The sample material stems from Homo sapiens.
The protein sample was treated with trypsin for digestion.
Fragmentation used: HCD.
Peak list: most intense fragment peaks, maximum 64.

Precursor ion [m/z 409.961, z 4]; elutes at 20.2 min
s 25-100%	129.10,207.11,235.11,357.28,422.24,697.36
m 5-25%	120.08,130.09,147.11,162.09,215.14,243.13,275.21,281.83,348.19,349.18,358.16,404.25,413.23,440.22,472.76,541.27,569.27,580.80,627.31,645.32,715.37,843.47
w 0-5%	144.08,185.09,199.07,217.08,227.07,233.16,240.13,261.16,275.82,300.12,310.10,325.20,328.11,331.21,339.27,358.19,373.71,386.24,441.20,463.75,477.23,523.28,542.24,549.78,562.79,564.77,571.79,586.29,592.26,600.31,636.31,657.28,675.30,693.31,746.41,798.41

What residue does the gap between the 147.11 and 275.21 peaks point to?
Gap of 128.10 observed, consistent with residue mass 128.09 for lysine (K).

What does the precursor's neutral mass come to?
With 1.00728 as the proton mass, (m/z − 1.00728) × 4 = 1635.815 Da.

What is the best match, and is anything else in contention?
{"SFLEDTTPARDEKK": "99%"}

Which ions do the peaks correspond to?
120.08  immonium F
129.10  y1-H2O+
130.09  y1-NH3+
147.11  y1+
199.07  internal-DT-H2O
207.11  a2+
215.14  internal-LE-CO
217.08  internal-DT
233.16  internal-FL-CO
235.11  b2+
243.13  internal-LE
261.16  internal-FL
275.21  y2+
281.83  y7+++
325.20  internal-PAR
348.19  b3+
358.16  internal-LED
373.71  y6++
386.24  y3-H2O+
404.25  y3+
413.23  y7-H2O++
422.24  y7++
440.22  internal-PARD
463.75  y8-H2O++
472.76  y8++
477.23  b4+
523.28  y9++
569.27  internal-PARDE
571.79  y10-H2O++
580.80  y10++
592.26  b5+
636.31  y11-H2O++
645.32  y11++
675.30  b6-H2O+
693.31  b6+
697.36  internal-PARDEK
746.41  y6+
843.47  y7+

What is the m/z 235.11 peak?
That's b2+ at m/z 235.11, in other words the first 2 residues (SF), charge 1+.